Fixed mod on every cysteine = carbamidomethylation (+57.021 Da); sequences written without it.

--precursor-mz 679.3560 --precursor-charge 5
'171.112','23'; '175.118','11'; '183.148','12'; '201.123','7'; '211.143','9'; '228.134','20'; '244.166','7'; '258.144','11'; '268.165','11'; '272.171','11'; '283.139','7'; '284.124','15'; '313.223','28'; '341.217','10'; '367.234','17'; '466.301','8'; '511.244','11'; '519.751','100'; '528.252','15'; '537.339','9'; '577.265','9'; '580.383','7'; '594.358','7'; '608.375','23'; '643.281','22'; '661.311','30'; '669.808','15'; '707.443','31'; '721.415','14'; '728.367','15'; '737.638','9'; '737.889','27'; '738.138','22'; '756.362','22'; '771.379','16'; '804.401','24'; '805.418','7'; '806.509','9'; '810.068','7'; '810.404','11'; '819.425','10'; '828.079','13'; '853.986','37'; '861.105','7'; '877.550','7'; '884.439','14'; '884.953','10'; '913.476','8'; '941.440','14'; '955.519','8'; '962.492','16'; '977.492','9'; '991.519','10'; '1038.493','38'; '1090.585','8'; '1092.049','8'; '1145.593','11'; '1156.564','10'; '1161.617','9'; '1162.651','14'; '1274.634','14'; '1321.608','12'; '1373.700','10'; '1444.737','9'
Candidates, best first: not identified

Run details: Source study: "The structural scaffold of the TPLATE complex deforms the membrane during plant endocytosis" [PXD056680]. Sampled organism(s): Arabidopsis thaliana. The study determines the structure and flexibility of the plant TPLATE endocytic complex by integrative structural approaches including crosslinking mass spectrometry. Digestion enzyme: trypsin.